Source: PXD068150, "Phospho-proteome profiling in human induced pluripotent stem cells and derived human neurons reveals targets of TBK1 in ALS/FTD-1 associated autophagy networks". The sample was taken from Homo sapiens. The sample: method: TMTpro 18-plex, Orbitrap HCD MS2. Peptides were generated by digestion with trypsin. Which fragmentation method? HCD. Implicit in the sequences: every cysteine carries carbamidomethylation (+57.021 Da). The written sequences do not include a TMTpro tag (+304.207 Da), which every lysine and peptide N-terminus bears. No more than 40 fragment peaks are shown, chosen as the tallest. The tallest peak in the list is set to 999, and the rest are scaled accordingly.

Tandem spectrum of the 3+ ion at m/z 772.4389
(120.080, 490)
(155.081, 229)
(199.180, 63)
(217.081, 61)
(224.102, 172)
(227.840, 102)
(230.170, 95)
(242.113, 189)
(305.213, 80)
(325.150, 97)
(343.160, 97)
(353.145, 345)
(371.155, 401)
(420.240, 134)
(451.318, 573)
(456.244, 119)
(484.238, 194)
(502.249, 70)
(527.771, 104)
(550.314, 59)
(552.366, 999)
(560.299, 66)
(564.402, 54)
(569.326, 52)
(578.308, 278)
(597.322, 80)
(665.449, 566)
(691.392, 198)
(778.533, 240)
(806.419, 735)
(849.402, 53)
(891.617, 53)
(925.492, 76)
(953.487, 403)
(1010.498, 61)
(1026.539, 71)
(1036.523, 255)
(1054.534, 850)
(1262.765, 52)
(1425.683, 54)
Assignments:
y2: 552.366
b7: 1054.534
b5: 806.419
y1: 451.318
y3: 665.449
imm. F: 120.080
b6: 953.487
int. PGSE: 371.155
b3: 578.308
b7-H2O: 1036.523
y4: 778.533
int. PG: 155.081
b4: 691.392
int. PGSEL: 484.238
int. PGS: 242.113
int. PGS-H2O: 224.102
b1: 420.240
int. TPGS: 343.160
cleaved tag: 305.213
int. PGSELL: 597.322
a6: 925.492
a7: 1026.539
b3-H2O: 560.299
int. SE: 217.081
a3: 550.314
y5: 891.617
Putative peptide: DGTIDFTPGSELLITK
Conf.: 0.99
Intensity explained: 85%; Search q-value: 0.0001; Protein's organism: Homo sapiens; Neutral mass: 2314.295 Da